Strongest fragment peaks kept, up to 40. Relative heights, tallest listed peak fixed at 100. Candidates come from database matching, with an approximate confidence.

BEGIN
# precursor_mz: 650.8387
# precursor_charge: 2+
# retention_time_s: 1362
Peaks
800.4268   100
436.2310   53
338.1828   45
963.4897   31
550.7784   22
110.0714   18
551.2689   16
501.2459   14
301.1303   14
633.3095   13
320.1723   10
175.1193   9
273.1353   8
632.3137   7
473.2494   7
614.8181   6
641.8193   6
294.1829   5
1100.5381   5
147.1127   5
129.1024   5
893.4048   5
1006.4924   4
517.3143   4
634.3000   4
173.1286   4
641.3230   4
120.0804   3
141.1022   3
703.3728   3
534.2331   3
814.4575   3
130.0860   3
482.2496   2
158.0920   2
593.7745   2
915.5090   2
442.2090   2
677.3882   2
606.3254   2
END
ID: SIHYPGEAVATR - near certain
Calculated monoisotopic mass: 1299.6571 Da
Matched intensity: 64%
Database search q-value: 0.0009
Taxon: Mus musculus
Residues whose order the peaks leave open: S1-I2, G6-E7, A8-T11
Identified fragments:
H immonium: 110.0714
y1-NH3: 158.0920
a2: 173.1286
y1: 175.1193
HY-CO internal: 273.1353
HY internal: 301.1303
b3-H2O: 320.1723
b3: 338.1828
a4: 473.2494
y9²⁺: 482.2496
b4: 501.2459
y5: 517.3143
y10²⁺: 550.7784
y7: 703.3728
y8: 800.4268
y9: 963.4897

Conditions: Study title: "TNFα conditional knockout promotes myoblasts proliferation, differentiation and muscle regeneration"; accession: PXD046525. The sample was sourced from Mus musculus. Conditions of this sample: material: primary myoblasts; genotype: floxed control (Tnf flox); time: 2 days differentiation; extract: cytoplasmic protein fraction. For digestion, trypsin was used. The fragmentation method was HCD, and the measurements were made on Orbitrap Exploris 480.